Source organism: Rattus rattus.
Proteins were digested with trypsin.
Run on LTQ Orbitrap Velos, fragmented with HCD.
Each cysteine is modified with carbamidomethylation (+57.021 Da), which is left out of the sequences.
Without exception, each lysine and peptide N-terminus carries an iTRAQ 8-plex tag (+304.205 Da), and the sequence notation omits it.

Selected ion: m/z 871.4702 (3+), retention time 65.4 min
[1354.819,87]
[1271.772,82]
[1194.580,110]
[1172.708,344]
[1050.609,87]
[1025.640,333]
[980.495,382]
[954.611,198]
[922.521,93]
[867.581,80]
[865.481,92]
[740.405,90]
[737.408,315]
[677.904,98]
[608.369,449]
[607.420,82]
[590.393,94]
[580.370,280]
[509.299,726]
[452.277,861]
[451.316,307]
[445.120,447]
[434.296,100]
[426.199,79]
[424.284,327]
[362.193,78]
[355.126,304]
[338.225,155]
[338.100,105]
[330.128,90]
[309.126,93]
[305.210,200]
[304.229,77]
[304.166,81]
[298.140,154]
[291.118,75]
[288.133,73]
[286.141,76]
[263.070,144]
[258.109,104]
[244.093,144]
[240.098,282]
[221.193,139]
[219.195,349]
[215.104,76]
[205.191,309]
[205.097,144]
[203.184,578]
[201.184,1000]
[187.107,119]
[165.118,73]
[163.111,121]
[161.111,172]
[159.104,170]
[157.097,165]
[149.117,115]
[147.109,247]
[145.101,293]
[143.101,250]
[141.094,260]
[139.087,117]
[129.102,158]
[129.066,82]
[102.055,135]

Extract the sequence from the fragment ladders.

With m/z 871.4702 and charge 3+, the precursor has a neutral mass of 2611.389 Da.

Reading from the C-terminal end, the y series starts at water plus a proton (19.018):
y1 451.316: +432.298 = K(+304.21)
y2 607.420: +156.104 = R
y4 867.581: +260.161 = perhaps F + L/I (order unknown)
y5 954.611: +87.030 = S
y6 1025.640: +71.029 = A
y7 1172.708: +147.068 = F
y8 1271.772: +99.064 = V
Last y ion to MH+: 1340.62 = an open gap

The b series goes from the N-terminus, and its starting value is a proton (1.007):
b1 452.277: +451.270 = F with the terminal +304.21
b2 509.299: +57.022 = G
b3 608.369: +99.070 = V
b4 737.408: +129.039 = E
b5 865.481: +128.073 = Q
b6 980.495: +115.014 = D
b8 1194.580: +214.085 = perhaps D + V (order unknown)

Across the two ladders, b 1194.580 to the complement of y 1271.772: 147.05 = M(+15.99)

Putting the steps together: FGVEQD[214.085]M(ox)VFAS[260.161]RK. This is not a full sequence.

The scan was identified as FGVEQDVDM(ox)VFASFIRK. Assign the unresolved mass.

214.085 Da is VD, whose residues add up to 214.095.
260.161 Da is FI, whose residues add up to 260.152.
Peptide mass: 2611.393 Da (calculated).

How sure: 0.99
Peak annotations: 102.055 (immonium E); 286.141 (internal GVE); 305.210 (cleaved tag); 330.128 (internal DVD); 424.284 (a1); 434.296 (y4++); 451.316 (y1); 452.277 (b1); 509.299 (b2); 580.370 (a3); 590.393 (y2-NH3); 607.420 (y2); 608.369 (b3); 737.408 (b4); 865.481 (b5); 867.581 (y4); 954.611 (y5); 980.495 (b6); 1025.640 (y6); 1172.708 (y7); 1194.580 (b8); 1271.772 (y8); 1354.819 (y9-CH4SO)